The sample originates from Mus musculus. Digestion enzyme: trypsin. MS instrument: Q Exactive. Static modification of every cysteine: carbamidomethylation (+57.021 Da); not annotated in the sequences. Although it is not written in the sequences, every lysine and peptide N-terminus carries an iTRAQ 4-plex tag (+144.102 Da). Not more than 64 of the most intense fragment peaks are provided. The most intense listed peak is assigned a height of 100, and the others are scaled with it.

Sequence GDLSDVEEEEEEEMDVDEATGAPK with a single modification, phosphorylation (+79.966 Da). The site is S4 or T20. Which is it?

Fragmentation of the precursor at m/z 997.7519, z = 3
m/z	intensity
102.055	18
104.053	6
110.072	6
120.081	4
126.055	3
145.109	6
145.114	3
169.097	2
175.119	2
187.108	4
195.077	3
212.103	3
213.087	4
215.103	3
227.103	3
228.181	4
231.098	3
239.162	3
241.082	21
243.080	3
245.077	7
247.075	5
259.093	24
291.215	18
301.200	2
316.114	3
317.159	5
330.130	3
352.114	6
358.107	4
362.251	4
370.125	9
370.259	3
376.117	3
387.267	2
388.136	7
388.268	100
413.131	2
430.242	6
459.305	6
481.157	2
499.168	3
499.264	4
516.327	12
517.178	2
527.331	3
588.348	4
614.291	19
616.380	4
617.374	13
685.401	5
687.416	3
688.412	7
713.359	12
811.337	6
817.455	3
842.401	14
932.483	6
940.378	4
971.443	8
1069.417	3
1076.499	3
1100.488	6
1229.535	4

Checked against y5 at 617.374, y6 at 688.412 and y8 at 932.483: S4 fits, no fit for T20. The location is S4: GDLS(ph)DVEEEEEEEMDVDEATGAPK.

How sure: firm, 99%
Peak annotations: 102.06 -> imm E, 104.05 -> imm M, 145.11 -> tag ion, 169.10 -> int(AP), 187.11 -> int(DV-CO), 215.10 -> int(DV), 231.10 -> int(EE-CO), 241.08 -> int(EE-H2O), 245.08 -> int(DE), 247.08 -> int(MD), 259.09 -> int(EE), 291.22 -> y1, 316.11 -> int(DEA), 317.16 -> b2, 330.13 -> int(DVD), 358.11 -> int(EMD-H2O), 370.13 -> int(EEE-H2O), 370.26 -> y2-H2O, 376.12 -> int(EMD), 388.14 -> int(EEE), 388.27 -> y2, 430.24 -> b3, 459.31 -> y3, 499.26 -> b4-H3PO4, 516.33 -> y4, 517.18 -> int(EEEE), 614.29 -> b5-H3PO4, 617.37 -> y5, 688.41 -> y6, 713.36 -> b6-H3PO4, 811.34 -> b6, 817.46 -> y7, 842.40 -> b7-H3PO4, 932.48 -> y8, 940.38 -> b7, 971.44 -> b8-H3PO4, 1069.42 -> b8, 1100.49 -> b9-H3PO4, 1229.54 -> b10-H3PO4